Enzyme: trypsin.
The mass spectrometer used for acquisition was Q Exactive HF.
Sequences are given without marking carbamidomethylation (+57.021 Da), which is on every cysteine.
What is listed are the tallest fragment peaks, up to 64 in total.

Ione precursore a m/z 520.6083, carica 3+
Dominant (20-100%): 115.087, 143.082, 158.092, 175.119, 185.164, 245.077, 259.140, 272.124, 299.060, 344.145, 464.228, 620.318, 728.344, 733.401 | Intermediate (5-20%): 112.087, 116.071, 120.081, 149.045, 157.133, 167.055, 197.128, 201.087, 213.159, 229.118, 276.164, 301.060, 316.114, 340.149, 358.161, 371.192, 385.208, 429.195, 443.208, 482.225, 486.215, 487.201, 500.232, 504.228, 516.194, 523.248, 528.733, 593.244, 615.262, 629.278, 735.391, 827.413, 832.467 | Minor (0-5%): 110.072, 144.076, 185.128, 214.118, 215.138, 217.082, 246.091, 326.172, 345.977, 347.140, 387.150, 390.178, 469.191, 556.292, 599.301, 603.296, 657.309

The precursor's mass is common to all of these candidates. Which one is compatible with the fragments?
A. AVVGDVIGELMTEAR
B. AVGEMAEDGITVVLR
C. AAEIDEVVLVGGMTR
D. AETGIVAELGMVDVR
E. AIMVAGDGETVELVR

The answer is C, AAEIDEVVLVGGMTR.

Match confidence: secure
Peak annotations: 620.318 y6; 175.119 y1; 733.401 y7; 464.228 y4; 245.077 internal-DE; 143.082 b2; 115.087 a2; 185.164 internal-VL-CO; 344.145 internal-DEV; 272.124 b3; 259.140 y2-NH3; 728.344 b7; 158.092 y1-NH3; 832.467 y8; 358.161 internal-EID; 229.118 internal-ID; 629.278 b6; 504.228 y5-NH3; 213.159 internal-VL; 340.149 internal-EID-H2O; 429.195 internal-AEID; 487.201 internal-EIDE; 482.225 b5-H2O; 201.087 internal-AE; 385.208 b4; 276.164 y2; 500.232 b5; 112.087 imm R-NH3; 827.413 b8; 347.140 internal-GGMT; 246.091 internal-GGM; 390.178 y3-NH3; 214.118 internal-VGG; 217.082 internal-DE-CO; 603.296 y6-NH3